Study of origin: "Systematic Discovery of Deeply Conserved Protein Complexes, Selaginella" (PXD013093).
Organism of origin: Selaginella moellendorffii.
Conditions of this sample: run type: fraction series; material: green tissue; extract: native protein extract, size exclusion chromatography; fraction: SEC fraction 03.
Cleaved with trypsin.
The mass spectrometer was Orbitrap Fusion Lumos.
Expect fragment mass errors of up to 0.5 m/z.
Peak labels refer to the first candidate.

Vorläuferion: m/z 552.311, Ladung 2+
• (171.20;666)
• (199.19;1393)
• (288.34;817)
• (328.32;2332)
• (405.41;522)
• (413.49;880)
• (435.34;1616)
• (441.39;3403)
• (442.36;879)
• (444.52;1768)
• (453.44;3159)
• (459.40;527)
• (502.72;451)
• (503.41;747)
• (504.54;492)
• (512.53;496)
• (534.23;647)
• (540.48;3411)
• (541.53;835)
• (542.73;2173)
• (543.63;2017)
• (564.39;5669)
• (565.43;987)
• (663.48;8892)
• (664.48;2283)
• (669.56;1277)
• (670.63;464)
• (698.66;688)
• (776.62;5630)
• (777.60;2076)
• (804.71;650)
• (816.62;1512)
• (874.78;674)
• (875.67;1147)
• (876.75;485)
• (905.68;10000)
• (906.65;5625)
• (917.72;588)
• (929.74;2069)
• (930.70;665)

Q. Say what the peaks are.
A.
288.34	y2
435.34	y3
564.39	y4
663.48	y5
776.62	y6
905.68	y7
453.44	y7^2
199.19	b2
328.32	b3
441.39	b4
540.48	b5
669.56	b6
816.62	b7
929.74	b8
444.52	y7-18^2
171.20	a2
512.53	a5
442.36	b4+i
541.53	b5+i
565.43	y4+i
664.48	y5+i
670.63	b6+i
777.60	y6+i
906.65	y7+i
930.70	b8+i

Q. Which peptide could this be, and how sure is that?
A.
#1 VVEIVEM[Oxidation]LR: high, 99%

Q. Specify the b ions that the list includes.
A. b2, b3, b4, b5, b6, b7 and b8.

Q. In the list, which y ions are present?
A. y2, y3, y4, y5, y6 and y7.